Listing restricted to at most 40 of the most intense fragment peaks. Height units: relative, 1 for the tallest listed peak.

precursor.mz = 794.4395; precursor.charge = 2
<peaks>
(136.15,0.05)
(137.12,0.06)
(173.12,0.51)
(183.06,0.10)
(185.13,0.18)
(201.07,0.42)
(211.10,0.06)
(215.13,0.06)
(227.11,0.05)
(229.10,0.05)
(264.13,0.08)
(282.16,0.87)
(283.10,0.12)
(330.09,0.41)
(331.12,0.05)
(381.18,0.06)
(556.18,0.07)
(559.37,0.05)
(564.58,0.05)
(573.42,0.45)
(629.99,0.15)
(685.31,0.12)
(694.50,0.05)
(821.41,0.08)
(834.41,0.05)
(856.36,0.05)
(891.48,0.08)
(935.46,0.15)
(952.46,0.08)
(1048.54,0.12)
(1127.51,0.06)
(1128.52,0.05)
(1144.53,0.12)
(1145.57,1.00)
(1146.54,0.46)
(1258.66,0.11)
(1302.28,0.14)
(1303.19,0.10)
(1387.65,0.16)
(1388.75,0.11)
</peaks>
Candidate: TVELPLNK(+8.01)EEIER(+10.01) 99%
PTMs: a heavy SILAC label on K8 and a heavy SILAC label on R13
Formula: C56[13C]12H116N12[15N]6O24
Calculated monoisotopic mass: 1586.8635 Da
Precursor mass error: +0.6 ppm
Share of listed intensity explained: 69%
Protein match: U3 small nucleolar RNA-associated protein 14 homolog A (UTP14A, Q9BVJ6)
Protein's organism: Homo sapiens
Neutral mass: 1586.864 Da
Order not shown by the fragments: T1-V2, E10-E12
Peak labels:
1145.57 y9
173.12 a2
1146.54 y9 isotope
573.42 y9 2+
201.07 b2
330.09 b3
185.13 y1
1387.65 y11
935.46 y7
629.99 y10 2+
1048.54 y8
1144.53 b10-NH3
685.31 y5
1388.75 y11 isotope
1258.66 y10
183.06 b2-H2O
821.41 y6
556.18 y4
1127.51 y9-H2O
694.50 y11 2+

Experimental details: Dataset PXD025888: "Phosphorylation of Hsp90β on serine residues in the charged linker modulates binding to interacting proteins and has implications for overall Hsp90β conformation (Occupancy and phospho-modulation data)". The sample material stems from Homo sapiens. Acquired on Orbitrap Fusion. Fragment masses are of low resolution, good to about 0.5 m/z.